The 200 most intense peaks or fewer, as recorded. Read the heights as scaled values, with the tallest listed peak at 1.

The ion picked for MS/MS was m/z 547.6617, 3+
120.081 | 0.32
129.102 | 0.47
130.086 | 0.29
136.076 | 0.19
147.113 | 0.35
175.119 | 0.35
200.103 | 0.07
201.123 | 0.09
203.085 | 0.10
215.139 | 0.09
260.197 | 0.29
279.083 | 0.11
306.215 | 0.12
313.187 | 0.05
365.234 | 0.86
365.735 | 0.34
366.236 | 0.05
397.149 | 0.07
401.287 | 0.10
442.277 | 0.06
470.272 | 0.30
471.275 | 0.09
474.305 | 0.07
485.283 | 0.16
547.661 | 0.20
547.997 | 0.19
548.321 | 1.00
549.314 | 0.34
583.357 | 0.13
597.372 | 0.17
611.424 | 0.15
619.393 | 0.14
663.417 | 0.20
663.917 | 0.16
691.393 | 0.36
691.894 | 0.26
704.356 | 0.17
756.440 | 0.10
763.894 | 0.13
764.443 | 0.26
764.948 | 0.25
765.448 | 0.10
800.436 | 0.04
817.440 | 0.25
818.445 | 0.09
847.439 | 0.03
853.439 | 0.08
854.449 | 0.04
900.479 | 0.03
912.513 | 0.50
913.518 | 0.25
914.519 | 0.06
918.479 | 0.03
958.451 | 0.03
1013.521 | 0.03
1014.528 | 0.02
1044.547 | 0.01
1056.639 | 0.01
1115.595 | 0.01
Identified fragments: 147.113 = y1, 260.197 = y2, 365.234 = y6²⁺, 1056.639 = y9, 663.417 = y11²⁺, 764.443 = y13²⁺, 201.123 = b2, 912.513 = b8, 691.393 = b12²⁺, 129.102 = y1-H2O, 130.086 = y1-NH3, 547.661 = parent³⁺, 470.272 = internal-LRAE, 365.735 = y6²⁺ 13C, 366.236 = y6²⁺ 13C2, 471.275 = internal-LRAE 13C, 547.997 = parent³⁺ 13C, 663.917 = y11²⁺ 13C, 691.894 = b12²⁺ 13C, 764.948 = y13²⁺ 13C, 765.448 = y13²⁺ 13C2, 913.518 = b8 13C, 914.519 = b8 13C2
Proposed sequence: LSDLRVIDLRAELK
Est. probability: 0.99
Formula: C72H129N21O22; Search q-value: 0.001; Residues the ladder does not order: L4-R5, V6-D8, L9-E12

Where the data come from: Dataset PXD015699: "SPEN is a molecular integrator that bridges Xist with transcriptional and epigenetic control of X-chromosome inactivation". Material from Mus musculus was analysed. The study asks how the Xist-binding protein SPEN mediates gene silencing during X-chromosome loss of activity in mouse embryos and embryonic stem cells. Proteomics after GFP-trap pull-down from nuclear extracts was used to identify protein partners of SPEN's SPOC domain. Nuclear extracts from 50 million cells, sonication and Benzonase digestion, overnight GFP-trap magnetic agarose immunoprecipitation, five washes. The sample: material: nuclear extract; extract: GFP-trap immunoprecipitate. Enzyme used for proteolysis: trypsin. Acquired on Q Exactive HF-X with HCD.